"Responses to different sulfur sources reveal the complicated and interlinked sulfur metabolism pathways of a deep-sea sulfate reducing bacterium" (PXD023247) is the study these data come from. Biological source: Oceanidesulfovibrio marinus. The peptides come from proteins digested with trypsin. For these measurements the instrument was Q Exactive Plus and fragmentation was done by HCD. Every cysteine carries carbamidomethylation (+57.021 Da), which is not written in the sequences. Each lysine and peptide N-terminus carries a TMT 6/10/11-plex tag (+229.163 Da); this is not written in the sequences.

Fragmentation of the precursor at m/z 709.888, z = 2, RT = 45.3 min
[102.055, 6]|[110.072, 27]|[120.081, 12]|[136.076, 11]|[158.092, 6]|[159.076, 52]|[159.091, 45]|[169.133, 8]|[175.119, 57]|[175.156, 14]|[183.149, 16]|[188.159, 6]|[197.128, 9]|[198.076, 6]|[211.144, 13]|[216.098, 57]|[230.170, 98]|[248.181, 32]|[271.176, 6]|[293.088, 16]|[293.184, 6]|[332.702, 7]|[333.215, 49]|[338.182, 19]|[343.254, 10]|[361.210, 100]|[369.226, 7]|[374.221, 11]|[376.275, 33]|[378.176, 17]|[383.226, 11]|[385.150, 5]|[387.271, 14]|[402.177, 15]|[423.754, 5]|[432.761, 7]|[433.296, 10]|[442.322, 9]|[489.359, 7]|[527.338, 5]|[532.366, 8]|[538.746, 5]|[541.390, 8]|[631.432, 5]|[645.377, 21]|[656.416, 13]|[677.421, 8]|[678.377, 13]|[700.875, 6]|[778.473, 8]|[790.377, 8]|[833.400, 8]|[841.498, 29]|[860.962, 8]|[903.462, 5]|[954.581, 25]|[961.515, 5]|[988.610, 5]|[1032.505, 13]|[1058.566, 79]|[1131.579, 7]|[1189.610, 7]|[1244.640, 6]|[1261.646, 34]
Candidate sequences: {"MPGMSGLEVLR": "high"}
PTMs: only the fixed ones | Chemical formula: C58[13C]4H108N15[15N]O17S2 | Calculated mass: 1417.7624 Da | Intensity explained: 38% | Bonds covered: 7 of 10 | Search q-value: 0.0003 | Protein's organism: Oceanidesulfovibrio marinus | Precursor neutral mass: 1417.761 Da
Fragment matches: 102.055 Imm-E; 158.092 y1-NH3+; 175.119 y1+; 230.170 cleaved tag; 271.176 y2-NH3+; 333.215 a1+; 361.210 b1+; 387.271 y3+; 790.377 b6+; 903.462 b7+; 961.515 y9+; 1032.505 b8+; 1058.566 y10+; 1131.579 b9+